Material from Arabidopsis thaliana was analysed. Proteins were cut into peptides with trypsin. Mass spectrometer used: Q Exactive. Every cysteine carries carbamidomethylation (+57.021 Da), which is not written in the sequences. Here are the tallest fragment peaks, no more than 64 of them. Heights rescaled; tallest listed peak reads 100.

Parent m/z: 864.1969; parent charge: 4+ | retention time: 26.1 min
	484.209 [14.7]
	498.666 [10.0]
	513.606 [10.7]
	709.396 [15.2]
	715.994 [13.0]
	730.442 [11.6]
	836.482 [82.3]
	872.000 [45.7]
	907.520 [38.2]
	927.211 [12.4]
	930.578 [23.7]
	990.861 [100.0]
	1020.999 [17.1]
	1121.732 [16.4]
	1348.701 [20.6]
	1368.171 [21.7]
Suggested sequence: AEDPAPASSSSKDSPAAAAAPDGATATKPKPPPIGPK 0.60
Observed mass: 3452.758 Da
Ions assigned:
484.209 b5
730.442 y15^2+
836.482 y17^2+
872.000 y18^2+
907.520 y19^2+
930.578 y9
990.861 y32^3+